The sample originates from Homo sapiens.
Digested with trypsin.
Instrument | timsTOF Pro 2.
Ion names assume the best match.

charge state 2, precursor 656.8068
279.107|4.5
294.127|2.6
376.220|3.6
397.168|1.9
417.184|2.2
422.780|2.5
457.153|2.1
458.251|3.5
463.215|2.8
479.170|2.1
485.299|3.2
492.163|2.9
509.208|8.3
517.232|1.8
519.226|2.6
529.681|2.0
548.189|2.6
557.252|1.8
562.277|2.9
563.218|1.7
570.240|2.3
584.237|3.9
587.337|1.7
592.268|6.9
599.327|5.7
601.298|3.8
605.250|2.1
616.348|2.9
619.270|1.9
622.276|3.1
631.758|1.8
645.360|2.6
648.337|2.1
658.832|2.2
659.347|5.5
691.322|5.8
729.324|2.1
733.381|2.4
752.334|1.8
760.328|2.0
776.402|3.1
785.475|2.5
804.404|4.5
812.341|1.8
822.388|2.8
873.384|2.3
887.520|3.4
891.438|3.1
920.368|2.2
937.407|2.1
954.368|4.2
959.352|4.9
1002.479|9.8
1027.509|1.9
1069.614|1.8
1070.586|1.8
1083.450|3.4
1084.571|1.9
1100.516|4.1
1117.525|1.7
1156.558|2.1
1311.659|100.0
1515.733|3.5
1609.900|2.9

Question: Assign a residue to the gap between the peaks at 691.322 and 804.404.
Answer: Peak-to-peak difference 113.082; matches leucine or isoleucine (L/I), residue mass 113.084.

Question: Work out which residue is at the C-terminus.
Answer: Glutamine, Q.

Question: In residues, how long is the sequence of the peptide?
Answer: Residue count: 11.

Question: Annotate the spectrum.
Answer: 1002.479 = b9-17; 509.208 = y4; 691.322 = b6; 804.404 = b7; 376.220 = b3; 1083.450 = y9-17; 891.438 = b8; 622.276 = y5; 492.163 = y4-17; 562.277 = b5; 873.384 = y8-64; 920.368 = y8-17; 937.407 = y8; 605.250 = y5-17

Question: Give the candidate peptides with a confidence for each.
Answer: VLYDAELSQM(ox)Q (0.99)

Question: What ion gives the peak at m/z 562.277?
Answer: Peak at m/z 562.277, assigned b5: the first 5 residues (VLYDA), charge 1+.

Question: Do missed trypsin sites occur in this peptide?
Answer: No.

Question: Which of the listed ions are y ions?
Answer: y4, y5 and y8.

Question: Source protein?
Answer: Keratin, type II cytoskeletal 4 (KRT4, P19013), residues 274 to 284.